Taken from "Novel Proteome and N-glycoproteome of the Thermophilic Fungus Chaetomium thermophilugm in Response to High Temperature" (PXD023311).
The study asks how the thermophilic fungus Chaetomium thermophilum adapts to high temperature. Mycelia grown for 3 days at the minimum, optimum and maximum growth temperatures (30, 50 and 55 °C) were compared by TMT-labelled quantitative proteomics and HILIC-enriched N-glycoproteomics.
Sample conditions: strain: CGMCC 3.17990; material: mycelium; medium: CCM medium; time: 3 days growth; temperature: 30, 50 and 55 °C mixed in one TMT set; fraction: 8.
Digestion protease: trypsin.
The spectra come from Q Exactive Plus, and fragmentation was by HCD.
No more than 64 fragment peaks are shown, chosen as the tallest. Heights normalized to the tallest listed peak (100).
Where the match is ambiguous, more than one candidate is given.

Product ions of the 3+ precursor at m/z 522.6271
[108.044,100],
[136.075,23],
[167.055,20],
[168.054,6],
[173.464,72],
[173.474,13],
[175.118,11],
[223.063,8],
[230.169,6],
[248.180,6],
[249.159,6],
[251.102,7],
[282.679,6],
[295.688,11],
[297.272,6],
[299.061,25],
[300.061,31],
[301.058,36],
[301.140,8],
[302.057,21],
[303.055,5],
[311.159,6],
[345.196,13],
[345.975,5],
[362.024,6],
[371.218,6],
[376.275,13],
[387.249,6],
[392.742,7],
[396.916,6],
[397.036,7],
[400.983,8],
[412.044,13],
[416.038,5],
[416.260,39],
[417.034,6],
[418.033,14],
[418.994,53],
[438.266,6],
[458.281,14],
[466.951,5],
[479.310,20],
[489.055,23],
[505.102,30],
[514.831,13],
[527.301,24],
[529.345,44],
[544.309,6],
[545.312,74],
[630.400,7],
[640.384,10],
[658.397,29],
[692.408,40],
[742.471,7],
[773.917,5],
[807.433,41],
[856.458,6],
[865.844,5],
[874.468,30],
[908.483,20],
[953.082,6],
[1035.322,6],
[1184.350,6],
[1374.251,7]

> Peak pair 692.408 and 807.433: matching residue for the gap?
The residue matching the gap of 115.025 is aspartate (D), residue mass 115.027.

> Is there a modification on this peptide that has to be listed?
Yes, the peptide bears a TMT 6/10/11-plex tag on the N-terminus.

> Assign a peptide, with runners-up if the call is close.
(+229.16)-DISLTDYIQIR
Confidence: 99%
Other contenders: none close

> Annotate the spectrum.
175.12 [y1 +R], 416.26 [y3 +QI], 529.35 [y4 +I], 692.41 [y5 +Y], 807.43 [y6 +D], 908.48 [y7 +T], 345.20 [b1 +(+229.16)-D], 458.28 [b2 +I], 545.31 [b3 +S], 658.40 [b4 +L], 874.47 [b6 +TD], 527.30 [b3-18], 640.38 [b4-18], 856.46 [b6-18], 630.40 [a4], 136.08 [imm Y], 230.17 [whole tag]

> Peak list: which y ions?
y1, y3, y4, y5, y6 and y7.

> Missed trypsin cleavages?
No site was missed.

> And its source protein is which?
40S ribosomal protein s5-like protein (CTHT_0015350, G0S1Z0, Chaetomium thermophilum), residues 42 to 52.

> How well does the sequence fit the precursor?
Computed m/z 522.6294, giving -4.4 ppm error.